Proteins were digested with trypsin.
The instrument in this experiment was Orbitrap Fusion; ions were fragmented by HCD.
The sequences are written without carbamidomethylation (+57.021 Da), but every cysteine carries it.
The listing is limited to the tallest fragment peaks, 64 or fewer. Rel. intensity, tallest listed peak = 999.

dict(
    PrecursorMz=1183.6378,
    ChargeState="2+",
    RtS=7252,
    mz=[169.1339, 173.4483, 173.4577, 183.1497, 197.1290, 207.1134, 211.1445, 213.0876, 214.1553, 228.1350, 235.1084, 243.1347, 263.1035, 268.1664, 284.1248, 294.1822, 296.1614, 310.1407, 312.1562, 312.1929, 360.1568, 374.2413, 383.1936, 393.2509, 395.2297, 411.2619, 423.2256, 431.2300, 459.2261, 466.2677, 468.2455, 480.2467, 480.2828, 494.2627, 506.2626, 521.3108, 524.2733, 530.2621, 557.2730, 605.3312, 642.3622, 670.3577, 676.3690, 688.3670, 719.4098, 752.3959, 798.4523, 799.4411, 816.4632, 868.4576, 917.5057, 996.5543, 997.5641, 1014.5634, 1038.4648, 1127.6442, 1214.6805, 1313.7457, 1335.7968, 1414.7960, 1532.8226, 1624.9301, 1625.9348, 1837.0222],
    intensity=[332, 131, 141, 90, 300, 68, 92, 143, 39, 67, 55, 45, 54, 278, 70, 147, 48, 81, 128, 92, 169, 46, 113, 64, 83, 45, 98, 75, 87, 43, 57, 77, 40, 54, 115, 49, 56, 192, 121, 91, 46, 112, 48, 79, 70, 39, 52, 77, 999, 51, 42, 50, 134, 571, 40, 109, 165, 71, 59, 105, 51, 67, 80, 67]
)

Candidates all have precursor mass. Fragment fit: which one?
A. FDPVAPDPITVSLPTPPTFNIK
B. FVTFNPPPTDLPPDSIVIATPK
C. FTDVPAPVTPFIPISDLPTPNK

Option A, FDPVAPDPITVSLPTPPTFNIK.

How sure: very high, 99%
Peaks accounted for:
374.24 y3
521.31 y4
719.41 y6
816.46 y7
917.51 y8
1014.56 y9
1127.64 y10
1214.68 y11
1313.75 y12
1414.80 y13
1624.93 y15
1837.02 y17
263.10 b2
360.16 b3
459.23 b4
530.26 b5
605.33 y5-NH3
798.45 y7-H2O
799.44 y7-NH3
996.55 y9-H2O
235.11 a2
431.23 a4
169.13 internal PV-CO
183.15 internal PI-CO
197.13 internal PV
211.14 internal PI
213.09 internal DP
228.14 internal NI
268.17 internal PVA
284.12 internal APD
294.18 internal PIT-H2O
296.16 internal PTP
310.14 internal PDP
312.16 internal DPV
312.19 internal PIT
383.19 internal DPVA
411.26 internal PITV
423.23 internal PDPI
480.25 internal PVAPD
494.26 internal PTPPT
524.27 internal PDPIT
557.27 internal PPTFN
670.36 internal PPTFNI
1625.93 y15 isotope